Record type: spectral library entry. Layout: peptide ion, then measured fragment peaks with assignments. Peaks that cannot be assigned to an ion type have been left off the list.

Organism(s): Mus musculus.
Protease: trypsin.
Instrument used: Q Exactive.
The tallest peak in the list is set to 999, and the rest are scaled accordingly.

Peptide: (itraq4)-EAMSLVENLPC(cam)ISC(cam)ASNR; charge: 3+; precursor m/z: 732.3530
102.055 / 61 = immonium E
145.108 / 99 = cleaved tag
175.119 / 258 = y1
226.082 / 121 = int(EN-H2O)
229.119 / 67 = int(VE)
230.096 / 108 = int(PC(cam)-CO)
244.092 / 42 = int(EN)
258.090 / 210 = int(PC(cam))
274.150 / 45 = b1
345.188 / 84 = b2
371.175 / 89 = int(LPC(cam))
447.230 / 57 = y4
448.236 / 104 = a3
476.230 / 253 = b3
532.737 / 77 = y9 2+
545.251 / 255 = b4-H2O
563.262 / 370 = b4
607.261 / 90 = y5
648.353 / 74 = a5
658.334 / 437 = b5-H2O
676.286 / 79 = y6-H2O
676.346 / 524 = b5
694.295 / 408 = y6
775.416 / 349 = b6
789.374 / 55 = y7-H2O
807.377 / 259 = y7
904.457 / 269 = b7
967.409 / 243 = y8
1018.497 / 172 = b8
1047.435 / 51 = y9-NH3
1064.461 / 999 = y9
1131.587 / 50 = b9
Match confidence: 99%